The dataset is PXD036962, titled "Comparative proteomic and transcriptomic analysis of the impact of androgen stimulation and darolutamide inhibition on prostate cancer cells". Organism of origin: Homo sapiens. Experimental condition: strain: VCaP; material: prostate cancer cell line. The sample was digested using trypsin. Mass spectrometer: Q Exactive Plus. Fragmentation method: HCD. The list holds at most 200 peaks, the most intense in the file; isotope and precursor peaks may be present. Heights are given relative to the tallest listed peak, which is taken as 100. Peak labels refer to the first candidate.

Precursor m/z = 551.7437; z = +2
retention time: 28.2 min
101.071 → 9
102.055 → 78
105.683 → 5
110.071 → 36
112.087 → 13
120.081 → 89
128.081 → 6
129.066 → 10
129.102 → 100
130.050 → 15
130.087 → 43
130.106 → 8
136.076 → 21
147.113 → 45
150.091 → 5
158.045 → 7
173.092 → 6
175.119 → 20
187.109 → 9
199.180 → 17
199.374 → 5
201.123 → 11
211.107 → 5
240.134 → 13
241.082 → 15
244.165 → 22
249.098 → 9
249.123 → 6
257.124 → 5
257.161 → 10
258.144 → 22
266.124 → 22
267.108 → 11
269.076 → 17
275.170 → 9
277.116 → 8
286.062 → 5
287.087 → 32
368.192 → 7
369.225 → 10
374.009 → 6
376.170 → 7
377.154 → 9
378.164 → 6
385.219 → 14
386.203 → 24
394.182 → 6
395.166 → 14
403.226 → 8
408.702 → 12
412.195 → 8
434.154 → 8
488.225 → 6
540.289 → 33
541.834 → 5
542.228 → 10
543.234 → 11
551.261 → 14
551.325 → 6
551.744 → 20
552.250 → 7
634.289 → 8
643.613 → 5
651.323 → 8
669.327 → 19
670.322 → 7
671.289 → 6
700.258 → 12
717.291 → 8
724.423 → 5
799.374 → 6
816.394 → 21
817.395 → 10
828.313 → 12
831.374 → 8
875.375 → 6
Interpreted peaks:
101.071  immonium Q
102.055  immonium E
110.071  immonium H
120.081  immonium F
129.102  y1-H2O
130.050  a1
130.087  y1-NH3
130.106  y1-H2O M+1
147.113  y1
158.045  b1
249.098  int EH-H2O
249.123  int EF-CO
257.124  int QQ
257.161  y2-H2O
258.144  y2-NH3
266.124  int HQ
267.108  int EH
269.076  b2-H2O
275.170  y2
277.116  int EF
287.087  b2
377.154  int EHQ-H2O
385.219  y3-H2O
386.203  y3-NH3
394.182  int HQQ
395.166  int EHQ
403.226  y3
408.702  y6++
434.154  b3
540.289  y4
543.234  prec-NH3++
551.744  prec++
552.250  prec++ M+1
651.323  y5-H2O
669.327  y5
700.258  b5
799.374  y6-NH3
816.394  y6
817.395  y6 M+1
828.313  b6
Likeliest peptide: (fo)-EEFEHQQK
Confidence in the match: good
Calculated mass: 1101.4727 Da | Precursor error: +0.1 ppm | Bonds covered: 7 of 7 | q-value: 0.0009 | Organism: Homo sapiens | Measured neutral mass: 1101.473 Da